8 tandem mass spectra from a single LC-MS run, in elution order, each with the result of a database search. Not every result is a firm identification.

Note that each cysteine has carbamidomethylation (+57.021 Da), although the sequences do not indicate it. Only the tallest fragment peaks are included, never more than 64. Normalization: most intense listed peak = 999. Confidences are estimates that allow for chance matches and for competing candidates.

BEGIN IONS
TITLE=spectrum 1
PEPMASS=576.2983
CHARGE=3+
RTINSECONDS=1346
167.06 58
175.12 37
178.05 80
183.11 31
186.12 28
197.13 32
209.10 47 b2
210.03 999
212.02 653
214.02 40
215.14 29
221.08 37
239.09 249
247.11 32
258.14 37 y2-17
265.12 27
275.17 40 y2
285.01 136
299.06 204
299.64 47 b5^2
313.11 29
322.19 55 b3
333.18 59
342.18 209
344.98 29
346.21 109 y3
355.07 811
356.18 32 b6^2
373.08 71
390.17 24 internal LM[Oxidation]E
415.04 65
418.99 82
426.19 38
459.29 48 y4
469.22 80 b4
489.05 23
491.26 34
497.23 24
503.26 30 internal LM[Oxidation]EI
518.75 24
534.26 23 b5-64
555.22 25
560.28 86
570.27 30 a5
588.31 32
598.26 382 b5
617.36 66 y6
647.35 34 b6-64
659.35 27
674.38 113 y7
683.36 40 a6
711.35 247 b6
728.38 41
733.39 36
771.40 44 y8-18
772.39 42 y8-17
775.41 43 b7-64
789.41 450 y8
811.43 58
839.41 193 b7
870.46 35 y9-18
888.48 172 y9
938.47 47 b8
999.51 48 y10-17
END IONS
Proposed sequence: AHLM[Oxidation]EIQVN[Deamidated]GGTIAQK - near certain

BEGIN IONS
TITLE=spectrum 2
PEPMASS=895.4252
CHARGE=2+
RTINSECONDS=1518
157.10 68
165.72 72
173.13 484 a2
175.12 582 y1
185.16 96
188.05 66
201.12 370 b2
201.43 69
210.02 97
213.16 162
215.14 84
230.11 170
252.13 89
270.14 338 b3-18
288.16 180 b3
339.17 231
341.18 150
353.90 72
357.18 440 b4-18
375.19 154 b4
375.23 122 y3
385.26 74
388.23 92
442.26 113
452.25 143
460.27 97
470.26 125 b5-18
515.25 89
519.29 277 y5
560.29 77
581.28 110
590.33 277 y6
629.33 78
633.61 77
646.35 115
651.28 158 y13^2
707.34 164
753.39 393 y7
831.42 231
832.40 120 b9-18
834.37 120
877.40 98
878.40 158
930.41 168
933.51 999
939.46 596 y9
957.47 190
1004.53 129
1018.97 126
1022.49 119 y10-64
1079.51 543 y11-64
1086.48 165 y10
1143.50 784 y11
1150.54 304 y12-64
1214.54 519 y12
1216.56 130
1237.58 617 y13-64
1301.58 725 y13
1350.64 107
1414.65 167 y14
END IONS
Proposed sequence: SLSSLSAGM[Oxidation]GEYAGSSIR at M+1 - near certain

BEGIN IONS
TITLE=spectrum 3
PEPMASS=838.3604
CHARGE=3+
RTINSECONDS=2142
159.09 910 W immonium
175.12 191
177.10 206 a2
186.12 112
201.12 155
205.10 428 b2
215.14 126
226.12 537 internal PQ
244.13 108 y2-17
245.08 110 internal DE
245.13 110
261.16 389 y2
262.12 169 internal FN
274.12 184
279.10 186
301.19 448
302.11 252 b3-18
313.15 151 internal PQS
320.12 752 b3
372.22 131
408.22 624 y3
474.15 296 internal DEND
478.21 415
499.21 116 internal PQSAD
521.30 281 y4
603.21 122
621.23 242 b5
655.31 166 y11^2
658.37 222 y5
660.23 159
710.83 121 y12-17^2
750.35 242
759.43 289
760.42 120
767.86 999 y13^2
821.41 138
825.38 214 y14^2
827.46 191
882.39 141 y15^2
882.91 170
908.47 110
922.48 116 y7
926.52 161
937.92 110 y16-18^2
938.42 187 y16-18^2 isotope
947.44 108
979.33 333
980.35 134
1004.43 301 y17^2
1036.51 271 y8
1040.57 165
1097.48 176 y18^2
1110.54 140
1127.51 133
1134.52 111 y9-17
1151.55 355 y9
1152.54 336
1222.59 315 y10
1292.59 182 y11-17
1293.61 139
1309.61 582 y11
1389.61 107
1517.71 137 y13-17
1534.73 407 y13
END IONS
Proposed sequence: FGDWDENDPQSADNYTHIFNK - likely

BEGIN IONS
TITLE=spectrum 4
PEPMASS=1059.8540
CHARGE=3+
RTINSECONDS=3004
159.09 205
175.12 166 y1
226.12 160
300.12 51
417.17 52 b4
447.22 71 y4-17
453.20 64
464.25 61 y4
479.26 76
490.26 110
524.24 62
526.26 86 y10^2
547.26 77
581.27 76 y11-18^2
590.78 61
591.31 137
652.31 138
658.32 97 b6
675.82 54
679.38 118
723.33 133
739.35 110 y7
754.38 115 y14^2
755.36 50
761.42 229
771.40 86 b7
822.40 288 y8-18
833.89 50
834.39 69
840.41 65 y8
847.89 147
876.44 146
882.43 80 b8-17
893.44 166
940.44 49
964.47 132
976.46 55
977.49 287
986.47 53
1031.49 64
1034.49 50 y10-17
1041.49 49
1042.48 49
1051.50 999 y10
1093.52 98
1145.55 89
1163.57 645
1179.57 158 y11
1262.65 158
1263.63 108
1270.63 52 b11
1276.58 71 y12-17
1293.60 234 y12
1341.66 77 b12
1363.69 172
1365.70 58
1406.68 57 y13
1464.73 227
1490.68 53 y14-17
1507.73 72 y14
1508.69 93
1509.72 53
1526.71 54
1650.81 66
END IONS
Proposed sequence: NSNTQLLQELEALSETLNQPNTSSTSTTR - likely

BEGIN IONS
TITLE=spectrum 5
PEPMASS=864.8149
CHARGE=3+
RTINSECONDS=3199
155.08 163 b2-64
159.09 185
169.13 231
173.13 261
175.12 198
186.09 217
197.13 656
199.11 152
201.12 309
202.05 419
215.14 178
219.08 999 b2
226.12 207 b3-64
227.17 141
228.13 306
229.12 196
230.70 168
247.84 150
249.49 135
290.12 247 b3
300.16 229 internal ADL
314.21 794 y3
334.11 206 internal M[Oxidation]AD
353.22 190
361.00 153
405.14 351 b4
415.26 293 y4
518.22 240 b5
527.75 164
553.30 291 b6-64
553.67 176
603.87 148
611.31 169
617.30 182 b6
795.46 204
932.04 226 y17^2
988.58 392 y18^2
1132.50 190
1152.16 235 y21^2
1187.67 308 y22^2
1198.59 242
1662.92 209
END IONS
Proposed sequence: AM[Oxidation]ADLVLGN[Deamidated]LEAHFLNKPLLTPVV - long shot; or AM[Oxidation]ADLVLGNLEAHFLN[Deamidated]KPLLTPVV - long shot; or AM[Oxidation]ADLVLGNLEAHFLNKPLLTPVV at M+1 - long shot

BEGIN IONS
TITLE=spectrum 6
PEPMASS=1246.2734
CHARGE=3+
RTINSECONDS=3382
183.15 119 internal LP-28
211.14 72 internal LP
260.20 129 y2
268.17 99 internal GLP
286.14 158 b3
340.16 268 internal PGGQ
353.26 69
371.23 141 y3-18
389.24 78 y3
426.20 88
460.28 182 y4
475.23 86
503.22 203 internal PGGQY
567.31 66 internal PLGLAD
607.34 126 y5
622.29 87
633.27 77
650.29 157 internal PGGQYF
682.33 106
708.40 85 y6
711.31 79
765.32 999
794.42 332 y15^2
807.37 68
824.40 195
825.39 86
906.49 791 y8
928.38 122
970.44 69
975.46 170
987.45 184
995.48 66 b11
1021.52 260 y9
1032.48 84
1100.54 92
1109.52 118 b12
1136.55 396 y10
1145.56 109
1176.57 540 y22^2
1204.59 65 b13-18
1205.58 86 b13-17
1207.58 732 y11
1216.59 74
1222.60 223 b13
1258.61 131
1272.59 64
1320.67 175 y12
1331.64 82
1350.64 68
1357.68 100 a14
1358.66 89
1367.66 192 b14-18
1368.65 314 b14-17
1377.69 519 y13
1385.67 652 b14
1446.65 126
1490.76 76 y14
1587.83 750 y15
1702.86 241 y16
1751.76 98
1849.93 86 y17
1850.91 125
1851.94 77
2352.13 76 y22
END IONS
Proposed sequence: IN[Deamidated]GLPGVGDGNNLYPGGQYFDPLGLADDPTTFAELK - very likely

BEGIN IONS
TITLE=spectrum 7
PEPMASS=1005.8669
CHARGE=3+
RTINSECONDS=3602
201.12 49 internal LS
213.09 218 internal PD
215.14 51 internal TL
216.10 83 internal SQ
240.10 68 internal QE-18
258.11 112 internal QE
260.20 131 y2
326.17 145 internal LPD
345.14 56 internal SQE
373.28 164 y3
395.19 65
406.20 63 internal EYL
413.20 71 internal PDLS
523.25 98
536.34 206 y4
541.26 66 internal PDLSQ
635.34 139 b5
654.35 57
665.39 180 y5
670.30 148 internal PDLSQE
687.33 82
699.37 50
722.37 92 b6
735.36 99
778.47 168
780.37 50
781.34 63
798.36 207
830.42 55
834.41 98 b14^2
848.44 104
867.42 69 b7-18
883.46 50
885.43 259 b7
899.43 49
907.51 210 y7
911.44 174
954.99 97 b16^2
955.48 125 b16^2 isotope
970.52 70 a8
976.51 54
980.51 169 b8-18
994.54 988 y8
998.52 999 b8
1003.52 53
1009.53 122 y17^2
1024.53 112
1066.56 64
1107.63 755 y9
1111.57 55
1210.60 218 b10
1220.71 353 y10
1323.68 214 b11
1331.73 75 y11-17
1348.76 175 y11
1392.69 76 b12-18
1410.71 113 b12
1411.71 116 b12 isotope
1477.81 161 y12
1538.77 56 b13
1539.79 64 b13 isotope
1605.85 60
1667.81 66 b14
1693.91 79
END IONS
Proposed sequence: KYETLSYLPDLSQEQLLSE[Methyl]VEYLLK - long shot; or KYETLSYLPDLSQEQLLSEVE[Methyl]YLLK - long shot

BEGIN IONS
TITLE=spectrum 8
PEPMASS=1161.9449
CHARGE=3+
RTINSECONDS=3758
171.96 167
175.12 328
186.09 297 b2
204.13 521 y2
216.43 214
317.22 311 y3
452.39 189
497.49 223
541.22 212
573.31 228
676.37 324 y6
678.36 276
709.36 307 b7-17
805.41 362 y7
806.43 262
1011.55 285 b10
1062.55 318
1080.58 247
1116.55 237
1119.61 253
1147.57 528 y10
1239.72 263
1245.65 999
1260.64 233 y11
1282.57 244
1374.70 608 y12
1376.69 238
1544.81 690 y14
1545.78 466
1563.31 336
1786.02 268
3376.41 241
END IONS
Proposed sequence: ANLQDLAALTGGQVITEELGLNLENVELDMLGK at M+2 - very likely

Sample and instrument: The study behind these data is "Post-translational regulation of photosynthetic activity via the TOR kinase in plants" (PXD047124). The material is from Nicotiana benthamiana. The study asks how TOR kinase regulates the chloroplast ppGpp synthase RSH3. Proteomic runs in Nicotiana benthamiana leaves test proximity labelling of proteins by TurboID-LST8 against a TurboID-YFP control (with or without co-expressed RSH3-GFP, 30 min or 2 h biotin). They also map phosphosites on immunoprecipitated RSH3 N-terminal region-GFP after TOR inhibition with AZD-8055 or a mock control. Agroinfiltrated leaves; biotin-labelled proteins enriched on streptavidin beads, or GFP-fusions immunoprecipitated with anti-GFP nanobody beads; on-bead or S-trap trypsin digestion; C18 nanoLC, Q Exactive Plus positive mode, top-10 DDA. Sample conditions: material: leaf; treatment: biotin labelling; time: 2 h; extract: streptavidin enrichment of biotinylated proteins. The peptides result from digestion with trypsin. Fragmented by HCD.